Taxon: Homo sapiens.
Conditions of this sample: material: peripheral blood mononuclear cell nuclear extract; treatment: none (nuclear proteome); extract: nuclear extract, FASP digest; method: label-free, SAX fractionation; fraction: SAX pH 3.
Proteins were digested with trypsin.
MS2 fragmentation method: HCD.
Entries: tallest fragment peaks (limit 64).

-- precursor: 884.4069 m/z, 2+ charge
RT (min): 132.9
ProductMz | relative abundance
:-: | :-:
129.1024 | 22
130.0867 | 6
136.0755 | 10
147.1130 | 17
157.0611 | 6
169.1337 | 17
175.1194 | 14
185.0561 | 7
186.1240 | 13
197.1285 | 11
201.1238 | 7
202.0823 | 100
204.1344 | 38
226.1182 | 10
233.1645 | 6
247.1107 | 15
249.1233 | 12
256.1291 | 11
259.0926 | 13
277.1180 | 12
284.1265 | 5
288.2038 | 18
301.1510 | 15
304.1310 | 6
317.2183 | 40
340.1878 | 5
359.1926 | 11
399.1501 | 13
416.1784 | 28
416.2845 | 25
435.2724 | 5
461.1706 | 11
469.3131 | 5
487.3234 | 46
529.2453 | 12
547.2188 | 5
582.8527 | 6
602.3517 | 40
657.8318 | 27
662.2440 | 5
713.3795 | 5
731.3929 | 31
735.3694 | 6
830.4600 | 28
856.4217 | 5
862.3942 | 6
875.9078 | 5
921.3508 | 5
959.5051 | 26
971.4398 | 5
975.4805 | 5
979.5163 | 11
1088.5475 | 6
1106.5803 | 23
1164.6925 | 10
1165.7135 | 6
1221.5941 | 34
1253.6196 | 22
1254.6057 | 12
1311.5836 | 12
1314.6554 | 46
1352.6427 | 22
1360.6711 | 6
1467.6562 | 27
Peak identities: [(147.1130, "y1 +K"), (204.1344, "y2 +G"), (317.2183, "y3 +L"), (416.2845, "y4 +V"), (487.3234, "y5 +A"), (602.3517, "y6 +N[+0.9840]"), (731.3929, "y7 +E"), (830.4600, "y8 +V"), (959.5051, "y9 +E"), (1106.5803, "y10 +F"), (1221.5941, "y11 +D"), (1352.6427, "y12 +M"), (1467.6562, "y13 +D"), (202.0823, "b2 +SN"), (301.1510, "b3 +V"), (416.1784, "b4 +D"), (547.2188, "b5 +M"), (662.2440, "b6 +D"), (129.1024, "y1-H2O"), (130.0867, "y1-NH3"), (186.1240, "y2-H2O"), (713.3795, "y7-H2O"), (185.0561, "b2-NH3"), (284.1265, "b3-NH3"), (399.1501, "b4-NH3"), (249.1233, "internal-FE-CO"), (277.1180, "internal-FE"), (461.1706, "internal-VDMD")]
Top hit: SNVDMDFEVEN[+0.9840]AVLGK (99%)
Calculated mass: 1766.8033 Da
Precursor error: -2.3 ppm
Intensity explained: 63%
Protein match: Coagulation factor XIII A chain (F13A1, P00488)
Protein's organism: Homo sapiens
Measured neutral mass: 1766.799 Da